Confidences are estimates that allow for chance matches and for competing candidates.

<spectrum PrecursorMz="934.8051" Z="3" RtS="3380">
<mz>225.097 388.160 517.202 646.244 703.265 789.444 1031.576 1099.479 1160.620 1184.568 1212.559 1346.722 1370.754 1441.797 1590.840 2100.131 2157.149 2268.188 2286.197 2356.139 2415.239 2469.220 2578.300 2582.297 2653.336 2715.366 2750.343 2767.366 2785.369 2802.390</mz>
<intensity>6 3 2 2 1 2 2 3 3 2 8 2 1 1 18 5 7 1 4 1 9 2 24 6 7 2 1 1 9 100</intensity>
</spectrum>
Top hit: SHYEEGPGKNIPFSVENKWRLLAM
How sure: 0.99
Mods: none
Chemical formula: C127H192N34O36S
Share of listed intensity explained: 94%
Backbone bonds with an ion: 16 of 23
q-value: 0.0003
Observed mass: 2801.393 Da
Residues the ladder does not order: P7-N10, P12-F13, S14-V15, N17-K18, W19-R20
Fragment matches: 225.10 [b2], 388.16 [b3], 517.20 [b4], 646.24 [b5], 703.27 [b6], 789.44 [y6], 1031.58 [y8], 1099.48 [b10], 1160.62 [y9], 1184.57 [a11], 1212.56 [b11], 1346.72 [y11], 1590.84 [y13], 2100.13 [y18], 2157.15 [y19], 2268.19 [y20-H2O], 2286.20 [y20], 2356.14 [b20], 2415.24 [y21], 2469.22 [b21], 2578.30 [y22], 2582.30 [b22], 2653.34 [b23], 2715.37 [y23], 2802.39 [parent]

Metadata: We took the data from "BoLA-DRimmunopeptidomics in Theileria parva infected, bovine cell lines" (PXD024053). Derived from Bos taurus. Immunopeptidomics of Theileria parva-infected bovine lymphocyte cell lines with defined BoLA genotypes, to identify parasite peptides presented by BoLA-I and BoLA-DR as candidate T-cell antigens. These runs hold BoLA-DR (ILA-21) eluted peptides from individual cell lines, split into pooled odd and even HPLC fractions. Peptides analyzed as is, no protease digest.